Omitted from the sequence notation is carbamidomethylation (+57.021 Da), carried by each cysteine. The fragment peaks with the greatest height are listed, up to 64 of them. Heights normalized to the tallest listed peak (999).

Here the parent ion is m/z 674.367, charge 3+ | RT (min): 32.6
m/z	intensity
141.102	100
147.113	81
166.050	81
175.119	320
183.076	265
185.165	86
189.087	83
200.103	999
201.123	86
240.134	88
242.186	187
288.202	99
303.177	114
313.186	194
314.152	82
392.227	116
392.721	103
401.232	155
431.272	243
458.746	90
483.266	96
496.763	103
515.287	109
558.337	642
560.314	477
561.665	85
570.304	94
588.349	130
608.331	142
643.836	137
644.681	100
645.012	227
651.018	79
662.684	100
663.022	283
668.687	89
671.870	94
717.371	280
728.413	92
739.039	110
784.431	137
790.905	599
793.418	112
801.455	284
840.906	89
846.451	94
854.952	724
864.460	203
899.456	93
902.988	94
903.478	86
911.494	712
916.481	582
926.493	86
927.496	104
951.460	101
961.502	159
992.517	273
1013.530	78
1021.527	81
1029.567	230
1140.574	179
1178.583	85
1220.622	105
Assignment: AQLKFFEQLDQIEKQR (prob. 0.99)
Modifications: none; Formula: C91H145N25O27; Calculated monoisotopic mass: 2020.0742 Da; Bonds covered: 13 of 15; Neutral mass: 2020.079 Da
Fragment assignments: y1+ = 175.119, b2-NH3+ = 183.076, b2+ = 200.103, int. LK = 242.186, y2+ = 303.177, b3+ = 313.186, y6-H2O++ = 392.227, y6-NH3++ = 392.721, y6++ = 401.232, y3+ = 431.272, y7++ = 458.746, b8++ = 496.763, y8++ = 515.287, y4+ = 560.314, y13+++ = 570.304, b5+ = 588.349, y10++ = 643.836, precursor-NH3+++ = 668.687, y11++ = 717.371, y6-NH3+ = 784.431, y12++ = 790.905, y6+ = 801.455, b7-H2O+ = 846.451, y13++ = 854.952, b7+ = 864.460, y7-NH3+ = 899.456, y14-NH3++ = 902.988, y14++ = 911.494, y7+ = 916.481, b8+ = 992.517, y8+ = 1029.567, b10+ = 1220.622

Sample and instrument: The sample was obtained from Homo sapiens. Recorded for this sample: strain: HEK293T; material: cells. Proteins were digested with trypsin. Frag. method: HCD.